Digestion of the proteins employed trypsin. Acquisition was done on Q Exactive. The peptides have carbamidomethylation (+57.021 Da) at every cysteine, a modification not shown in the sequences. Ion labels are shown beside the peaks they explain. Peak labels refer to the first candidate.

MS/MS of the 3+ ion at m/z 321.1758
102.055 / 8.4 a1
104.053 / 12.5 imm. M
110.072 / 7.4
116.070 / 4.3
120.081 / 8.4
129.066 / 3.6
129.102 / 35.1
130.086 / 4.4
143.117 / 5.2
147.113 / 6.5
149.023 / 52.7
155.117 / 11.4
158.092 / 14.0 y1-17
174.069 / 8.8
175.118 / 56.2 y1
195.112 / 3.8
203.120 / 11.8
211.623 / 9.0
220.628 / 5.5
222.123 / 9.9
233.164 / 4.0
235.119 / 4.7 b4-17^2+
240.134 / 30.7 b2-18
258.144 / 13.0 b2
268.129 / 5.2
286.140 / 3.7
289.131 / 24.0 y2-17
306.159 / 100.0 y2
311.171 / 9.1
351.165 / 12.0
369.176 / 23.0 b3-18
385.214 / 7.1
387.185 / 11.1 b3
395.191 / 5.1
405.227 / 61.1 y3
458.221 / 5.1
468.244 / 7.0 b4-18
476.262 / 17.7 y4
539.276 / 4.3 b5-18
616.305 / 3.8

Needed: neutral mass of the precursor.
Applying (m/z − 1.00728) × 3 yields 960.506 Da.

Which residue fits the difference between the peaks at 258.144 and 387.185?
With a residue mass of 129.043, glutamate (E) matches the gap of 129.041.

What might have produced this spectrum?
EKEVAVMR, probability 0.99

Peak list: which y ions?
y1, y2, y3 and y4.

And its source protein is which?
CpXC domain-containing protein (HMPREF9195_01897, A0AA87NP76, Treponema medium), residues 169 to 176.